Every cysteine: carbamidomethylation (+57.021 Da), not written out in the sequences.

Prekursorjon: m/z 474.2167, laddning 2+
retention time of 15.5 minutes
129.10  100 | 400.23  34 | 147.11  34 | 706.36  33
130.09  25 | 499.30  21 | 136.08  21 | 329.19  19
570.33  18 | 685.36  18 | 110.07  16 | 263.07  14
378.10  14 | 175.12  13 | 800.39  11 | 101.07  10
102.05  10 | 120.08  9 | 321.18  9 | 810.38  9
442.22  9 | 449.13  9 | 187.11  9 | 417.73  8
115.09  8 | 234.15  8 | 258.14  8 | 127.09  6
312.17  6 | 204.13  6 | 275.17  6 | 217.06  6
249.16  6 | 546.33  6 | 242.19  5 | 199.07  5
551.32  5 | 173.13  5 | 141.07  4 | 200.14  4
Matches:
1. M(ox)DDAVAPGR | 99%
Formula: C37H62N12O15S
Calculated monoisotopic mass: 946.4178 Da
Precursor error: +1.1 ppm
Share of listed intensity explained: 34%
Cleavages seen: 7 of 8
Protein match: Coagulation factor V (F5, P12259)
Taxon: Homo sapiens
Ions assigned:
| m/z | ion |
|---|---|
| 175.12 | y1 |
| 329.19 | y3 |
| 400.23 | y4 |
| 499.30 | y5 |
| 570.33 | y6 |
| 685.36 | y7 |
| 800.39 | y8 |
| 263.07 | b2 |
| 378.10 | b3 |
| 449.13 | b4 |
| 312.17 | y3-NH3 |
| 199.07 | b2-CH4SO |
| 442.22 | precursor-CH4SO++ |

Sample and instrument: The sample was taken from Homo sapiens. Protein cleavage by trypsin. Fragmentation mode: HCD.